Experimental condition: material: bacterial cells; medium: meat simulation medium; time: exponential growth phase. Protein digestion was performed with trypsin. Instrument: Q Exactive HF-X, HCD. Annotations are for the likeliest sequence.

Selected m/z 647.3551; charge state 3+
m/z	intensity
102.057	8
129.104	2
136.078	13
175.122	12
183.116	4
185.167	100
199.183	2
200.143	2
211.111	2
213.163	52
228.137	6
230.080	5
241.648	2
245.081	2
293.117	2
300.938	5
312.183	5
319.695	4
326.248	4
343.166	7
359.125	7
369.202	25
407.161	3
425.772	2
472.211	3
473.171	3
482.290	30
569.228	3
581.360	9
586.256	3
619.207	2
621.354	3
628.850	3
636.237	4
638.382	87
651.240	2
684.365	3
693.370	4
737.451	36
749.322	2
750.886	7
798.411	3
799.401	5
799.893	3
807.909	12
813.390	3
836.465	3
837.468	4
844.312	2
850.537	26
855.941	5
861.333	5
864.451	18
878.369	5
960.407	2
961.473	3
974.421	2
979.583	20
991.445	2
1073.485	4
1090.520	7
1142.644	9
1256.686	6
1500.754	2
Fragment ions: y1 at 175.122; y2 at 312.183; y3 at 369.202; y4 at 482.290; y4²⁺ at 241.648; y5 at 581.360; y6 at 638.382; y6²⁺ at 319.695; y7 at 737.451; y8 at 850.537; y8²⁺ at 425.772; y9 at 979.583; y10 at 1142.644; y11 at 1256.686; y11²⁺ at 628.850; y12²⁺ at 693.370; y13 at 1500.754; y13²⁺ at 750.886; y14²⁺ at 807.909; y15²⁺ at 864.451; b2 at 213.163; b3 at 326.248; b6 at 684.365; b7 at 798.411; b8 at 961.473; b9 at 1090.520; y6-NH3 at 621.354; y14-NH3²⁺ at 799.401; y15-NH3²⁺ at 855.941; b9-NH3 at 1073.485; a2 at 185.167; internal LN-CO at 200.143; internal LN at 228.137; internal ND at 230.080; internal DE at 245.081; internal YE at 293.117; internal LND at 343.166; internal NDE at 359.125; internal ENY at 407.161; internal LNDE at 472.211; internal NDEN at 473.171; imm E at 102.057; imm Y at 136.078
Proposed sequence: LVLNDENYELVGVLGHR
Reliability: 99%
PTMs: none
Elemental formula: C86H138N24O27
Monoisotopic mass: 1939.0163 Da
Cleavages seen: 15 of 16
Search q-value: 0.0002
Species: Brochothrix thermosphacta
Observed mass: 1939.043 Da